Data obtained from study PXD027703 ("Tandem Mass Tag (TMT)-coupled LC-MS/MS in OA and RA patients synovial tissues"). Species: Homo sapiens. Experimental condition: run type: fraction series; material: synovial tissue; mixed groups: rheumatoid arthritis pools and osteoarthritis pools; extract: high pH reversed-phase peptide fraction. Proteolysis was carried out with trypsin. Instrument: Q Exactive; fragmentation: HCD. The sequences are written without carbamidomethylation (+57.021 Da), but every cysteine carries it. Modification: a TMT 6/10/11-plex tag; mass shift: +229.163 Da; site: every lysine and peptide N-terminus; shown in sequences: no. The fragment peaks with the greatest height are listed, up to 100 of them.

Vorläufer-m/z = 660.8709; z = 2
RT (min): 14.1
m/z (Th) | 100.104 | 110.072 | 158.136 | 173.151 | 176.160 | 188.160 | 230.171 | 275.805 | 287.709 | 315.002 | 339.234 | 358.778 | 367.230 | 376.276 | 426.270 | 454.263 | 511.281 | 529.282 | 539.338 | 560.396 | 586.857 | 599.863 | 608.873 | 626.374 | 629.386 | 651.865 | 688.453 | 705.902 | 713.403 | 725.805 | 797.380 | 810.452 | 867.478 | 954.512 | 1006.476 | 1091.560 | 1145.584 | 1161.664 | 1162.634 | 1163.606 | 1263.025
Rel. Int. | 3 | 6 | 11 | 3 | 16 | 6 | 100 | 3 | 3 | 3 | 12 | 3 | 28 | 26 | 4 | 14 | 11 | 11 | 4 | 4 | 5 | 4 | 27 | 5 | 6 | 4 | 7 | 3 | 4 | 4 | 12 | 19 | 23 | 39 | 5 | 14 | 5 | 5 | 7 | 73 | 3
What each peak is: 376.28 [y1]; 539.34 [y2]; 626.37 [y3]; 713.40 [y4]; 810.45 [y5]; 867.48 [y6]; 954.51 [y7]; 367.23 [b1]; 454.26 [b2]; 511.28 [b3]; 339.23 [a1]; 426.27 [a2]; 651.87 [precursor-H2O 2+]; 110.07 [immonium H]; 230.17 [whole tag]
Proposed sequence: HSGPSSYK - 99%
Calculated monoisotopic mass: 1319.7239 Da
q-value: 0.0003
Source protein: Isoform 5 of Four and a half LIM domains protein 1 (FHL1, Q13642-5)
Position in protein: 6-13
Neutral mass: 1319.727 Da
Residues the ladder does not order: none